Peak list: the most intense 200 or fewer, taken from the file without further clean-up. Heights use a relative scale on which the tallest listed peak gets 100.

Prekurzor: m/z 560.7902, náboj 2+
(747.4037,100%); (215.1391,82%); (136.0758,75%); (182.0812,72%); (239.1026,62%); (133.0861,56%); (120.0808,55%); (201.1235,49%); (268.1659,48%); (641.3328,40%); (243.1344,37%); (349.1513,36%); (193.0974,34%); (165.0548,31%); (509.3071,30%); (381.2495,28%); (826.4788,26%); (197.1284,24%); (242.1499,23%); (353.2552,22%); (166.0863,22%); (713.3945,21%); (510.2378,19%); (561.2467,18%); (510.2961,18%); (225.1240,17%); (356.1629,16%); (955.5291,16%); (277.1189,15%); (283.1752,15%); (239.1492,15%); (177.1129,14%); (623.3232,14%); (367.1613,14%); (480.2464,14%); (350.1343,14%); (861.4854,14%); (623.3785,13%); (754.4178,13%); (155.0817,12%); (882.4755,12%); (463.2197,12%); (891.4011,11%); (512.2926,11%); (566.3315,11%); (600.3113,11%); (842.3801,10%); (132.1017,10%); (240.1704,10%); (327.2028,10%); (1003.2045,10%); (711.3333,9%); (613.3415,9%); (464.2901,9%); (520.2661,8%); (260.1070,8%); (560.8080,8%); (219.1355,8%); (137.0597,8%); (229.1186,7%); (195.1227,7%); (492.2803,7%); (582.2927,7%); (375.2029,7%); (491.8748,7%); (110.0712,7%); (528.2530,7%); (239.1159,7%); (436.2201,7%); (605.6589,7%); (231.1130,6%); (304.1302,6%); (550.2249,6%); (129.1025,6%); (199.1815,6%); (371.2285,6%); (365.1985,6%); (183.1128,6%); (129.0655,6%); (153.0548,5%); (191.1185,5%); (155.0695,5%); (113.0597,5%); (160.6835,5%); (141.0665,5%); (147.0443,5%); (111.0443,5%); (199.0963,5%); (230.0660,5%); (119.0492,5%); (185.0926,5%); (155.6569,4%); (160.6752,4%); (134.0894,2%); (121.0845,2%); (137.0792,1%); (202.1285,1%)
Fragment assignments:
182.0812	y(1) +Y
239.1026	y(2) +G
367.1613	y(3) +Q
480.2464	y(4) +I
747.4037	y(7) +PGL
243.1344	b(2) +EI
528.2530	b(5) +MPG
641.3328	b(6) +L
754.4178	b(7) +I
882.4755	b(8) +Q
349.1513	y(3)-H2O
350.1343	y(3)-NH3
463.2197	y(4)-NH3
225.1240	b(2)-H2O
356.1629	b(3)-H2O
510.2378	b(5)-H2O
623.3232	b(6)-H2O
215.1391	a(2)
613.3415	a(6)
268.1659	internal-PGL
381.2495	internal-PGLI
509.3071	internal-PGLIQ
566.3315	internal-PGLIQG
136.0758	imm(Y)
137.0792	imm(Y)+i
Proposed peptides:
#1 EIMPGLIQGY 0.99
PTMs: none; Monoisotopic mass: 1119.5634 Da; Share of listed intensity explained: 48%; Bond coverage: 7 of 9; Protein: CLIP-associating protein 2 (CLASP2, O75122); Protein positions: 1220-1229; Neutral mass: 1119.566 Da; Residues whose order the peaks leave open: E1-I2, P4-G5

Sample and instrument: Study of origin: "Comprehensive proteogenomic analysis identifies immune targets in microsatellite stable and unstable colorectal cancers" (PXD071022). Sample species: Homo sapiens. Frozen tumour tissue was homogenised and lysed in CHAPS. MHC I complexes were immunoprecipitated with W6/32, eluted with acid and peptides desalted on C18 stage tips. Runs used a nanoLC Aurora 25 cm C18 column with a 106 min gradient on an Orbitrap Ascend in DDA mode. The sample: material: primary tumor tissue (colon); clinical group: colorectal adenocarcinoma; extract: HLA class I peptides (W6/32 immunoprecipitation). The peptides under study were measured in the absence of a protease digestion step. Acquisition was done on Orbitrap Ascend.